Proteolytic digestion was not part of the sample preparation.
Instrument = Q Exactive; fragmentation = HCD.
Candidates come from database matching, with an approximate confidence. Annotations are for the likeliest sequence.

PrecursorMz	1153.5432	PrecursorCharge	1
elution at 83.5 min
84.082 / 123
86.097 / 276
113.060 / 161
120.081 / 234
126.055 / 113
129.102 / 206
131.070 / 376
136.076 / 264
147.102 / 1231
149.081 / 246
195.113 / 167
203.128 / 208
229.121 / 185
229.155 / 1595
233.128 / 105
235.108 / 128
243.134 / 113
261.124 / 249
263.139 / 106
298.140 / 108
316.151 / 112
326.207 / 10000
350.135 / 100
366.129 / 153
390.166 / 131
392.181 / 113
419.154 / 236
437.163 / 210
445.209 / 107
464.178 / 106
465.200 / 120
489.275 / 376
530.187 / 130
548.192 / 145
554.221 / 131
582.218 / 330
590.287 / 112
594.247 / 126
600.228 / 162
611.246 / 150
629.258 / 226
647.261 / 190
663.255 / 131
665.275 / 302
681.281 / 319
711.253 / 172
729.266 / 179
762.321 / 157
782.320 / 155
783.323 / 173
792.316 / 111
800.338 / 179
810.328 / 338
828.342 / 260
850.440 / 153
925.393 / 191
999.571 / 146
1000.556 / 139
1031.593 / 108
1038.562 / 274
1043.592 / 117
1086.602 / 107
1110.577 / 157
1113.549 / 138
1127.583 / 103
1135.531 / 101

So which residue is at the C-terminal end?
The residue is leucine or isoleucine (L/I).

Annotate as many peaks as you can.
y2: 229.16
y3: 326.21
y4: 489.28
b2: 229.12
b3: 316.15
b6: 665.28
b7: 828.34
b8: 925.39
b6-H2O: 647.26
b7-H2O: 810.33
precursor-H2O: 1135.53
internal PP: 195.11
internal YP-CO: 233.13
internal SF: 235.11
internal YP: 261.12
internal FSD: 350.14
internal SDY: 366.13
immonium L/I: 86.10
immonium F: 120.08
immonium Y: 136.08

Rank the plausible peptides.
VESFSDYPPL
Match confidence: firm

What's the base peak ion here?
The identity of the m/z 326.207 peak is y3: the last 3 residues (PPL), charge 1+.

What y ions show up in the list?
y2, y3 and y4.

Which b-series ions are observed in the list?
b2, b3, b6, b7 and b8.